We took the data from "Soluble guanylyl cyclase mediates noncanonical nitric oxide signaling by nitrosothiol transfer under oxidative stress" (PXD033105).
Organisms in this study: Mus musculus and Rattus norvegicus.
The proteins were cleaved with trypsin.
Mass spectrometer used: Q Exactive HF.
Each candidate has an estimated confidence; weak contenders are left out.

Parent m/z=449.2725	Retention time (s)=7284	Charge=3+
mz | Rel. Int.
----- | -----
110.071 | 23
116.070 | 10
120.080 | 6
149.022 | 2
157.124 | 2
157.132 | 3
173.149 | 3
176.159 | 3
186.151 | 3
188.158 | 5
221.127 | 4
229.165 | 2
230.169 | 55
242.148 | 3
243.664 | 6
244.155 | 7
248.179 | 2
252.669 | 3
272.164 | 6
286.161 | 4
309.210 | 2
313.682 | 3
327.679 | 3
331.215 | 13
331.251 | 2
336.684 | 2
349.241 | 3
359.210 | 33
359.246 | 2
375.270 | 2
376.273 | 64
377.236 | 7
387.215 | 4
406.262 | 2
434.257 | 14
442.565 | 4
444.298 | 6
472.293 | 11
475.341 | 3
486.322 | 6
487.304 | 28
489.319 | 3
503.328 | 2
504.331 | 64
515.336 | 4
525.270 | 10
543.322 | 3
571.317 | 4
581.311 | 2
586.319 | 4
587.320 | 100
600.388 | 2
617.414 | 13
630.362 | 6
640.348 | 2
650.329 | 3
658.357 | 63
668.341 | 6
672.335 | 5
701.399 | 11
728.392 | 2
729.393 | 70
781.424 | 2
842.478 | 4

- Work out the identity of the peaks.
  b3 (587.32), b5 (729.39), y1 (376.27), y2 (504.33), b4 (658.36), whole tag (230.17), b1 (359.21), y2-NH3 (487.30), a1 (331.22), y3 (617.41), b2 (472.29), a5 (701.40), y2-NH3^2+ (244.16), y2-H2O (486.32), a4 (630.36), a2 (444.30), b6 (842.48), int(LQ) (242.15), y2^2+ (252.67), y1-NH3 (359.25), y3^2+ (309.21), b4-H2O (640.35), y3-NH3 (600.39)

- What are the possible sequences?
  (+229.16)-EIDAALQK(+229.16)
Estimated probability: 0.99